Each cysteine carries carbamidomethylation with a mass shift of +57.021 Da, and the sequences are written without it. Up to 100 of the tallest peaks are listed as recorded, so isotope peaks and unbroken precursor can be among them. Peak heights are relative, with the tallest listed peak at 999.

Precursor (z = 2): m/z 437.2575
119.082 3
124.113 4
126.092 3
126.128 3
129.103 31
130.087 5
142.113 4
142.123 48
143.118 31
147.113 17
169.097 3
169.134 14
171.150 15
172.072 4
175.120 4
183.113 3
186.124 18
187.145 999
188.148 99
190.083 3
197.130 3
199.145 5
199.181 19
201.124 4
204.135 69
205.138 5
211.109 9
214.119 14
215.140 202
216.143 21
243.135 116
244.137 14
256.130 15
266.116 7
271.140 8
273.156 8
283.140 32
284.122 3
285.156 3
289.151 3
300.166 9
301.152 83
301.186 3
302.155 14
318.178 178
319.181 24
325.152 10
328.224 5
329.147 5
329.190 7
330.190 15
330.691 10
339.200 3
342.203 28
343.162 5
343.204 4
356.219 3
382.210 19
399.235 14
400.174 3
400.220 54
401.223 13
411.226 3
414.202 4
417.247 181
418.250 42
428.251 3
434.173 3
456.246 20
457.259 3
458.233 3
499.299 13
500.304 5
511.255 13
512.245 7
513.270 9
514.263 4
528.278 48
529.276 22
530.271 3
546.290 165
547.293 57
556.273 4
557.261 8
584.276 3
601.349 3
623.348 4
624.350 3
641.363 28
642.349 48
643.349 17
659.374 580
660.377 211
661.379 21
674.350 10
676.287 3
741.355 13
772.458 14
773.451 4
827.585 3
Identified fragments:
147.113	y(1) +K
204.135	y(2) +G
318.178	y(3) +N
417.247	y(4) +V
546.290	y(5) +E
659.374	y(6) +I
330.190	y(6)^2+
772.458	y(7) +I
215.140	b(2) +TI
328.224	b(3) +I
129.103	y(1)-18
130.087	y(1)-17
186.124	y(2)-18
300.166	y(3)-18
301.152	y(3)-17
399.235	y(4)-18
400.220	y(4)-17
528.278	y(5)-18
641.363	y(6)-18
642.349	y(6)-17
197.130	b(2)-18
187.145	a(2)
428.251	precursor-18^2+
172.072	int NG
214.119	int VN
243.135	int IE
271.140	int VNG
325.152	int EVN-18
342.203	int IEV
343.162	int EVN
356.219	int IIE
456.246	int IEVN
188.148	a(2) iso1
205.138	y(2) iso1
216.143	b(2) iso1
244.137	int IE iso1
302.155	y(3)-17 iso1
319.181	y(3) iso1
330.691	y(6)^2+ iso1
343.204	int IEV iso1
401.223	y(4)-17 iso1
418.250	y(4) iso1
547.293	y(5) iso1
643.349	y(6)-17 iso1
660.377	y(6) iso1
661.379	y(6) iso2
Candidate sequences:
1. TIIEVNGK	very strong, 99%
Error: +4.2 ppm; Intensity explained: 89%; Bond coverage: 7 of 7; Protein: Septin-7 (SEPTIN7, Q16181); Location: 253-260; Protein's organism: Homo sapiens; Measured neutral mass: 872.500 Da; Order not shown by the fragments: none

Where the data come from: Organism of origin: Homo sapiens. Fragmented using HCD.